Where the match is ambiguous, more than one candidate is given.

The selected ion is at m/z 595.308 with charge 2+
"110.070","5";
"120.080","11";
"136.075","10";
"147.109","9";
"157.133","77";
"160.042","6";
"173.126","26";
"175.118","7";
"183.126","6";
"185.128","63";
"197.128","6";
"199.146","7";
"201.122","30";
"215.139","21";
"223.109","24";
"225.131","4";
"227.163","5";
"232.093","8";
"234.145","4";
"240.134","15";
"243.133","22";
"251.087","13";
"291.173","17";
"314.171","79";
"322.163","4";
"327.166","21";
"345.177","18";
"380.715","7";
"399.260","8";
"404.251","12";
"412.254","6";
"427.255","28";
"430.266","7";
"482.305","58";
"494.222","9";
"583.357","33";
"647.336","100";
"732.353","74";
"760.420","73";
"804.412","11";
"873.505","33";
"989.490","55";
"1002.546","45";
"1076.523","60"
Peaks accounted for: 175.118 y1; 482.305 y4; 583.357 y5; 732.353 y6; 989.490 y9; 1076.523 y10; 201.122 b2; 345.177 b4; 240.134 b3-H2O; 327.166 b4-H2O; 173.126 a2; 232.093 int SGS
Peptide call: ISGSLC[Methylthio]TPPLR
Confidence in the match: confident, 99%
Chemical formula: C50H88N14O15S2
Calculated mass: 1188.5995 Da
Explained intensity: 36%
Peptide ends: one end was not made by the enzyme
Order taken from the database: G3-S4, P8-L10

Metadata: This sample is of Heligmosomoides polygyrus bakeri origin. The sample: material: excretory-secretory products; time: L4 stage (6 days post infection). The digesting enzyme was trypsin. Spectra from LTQ Orbitrap Elite.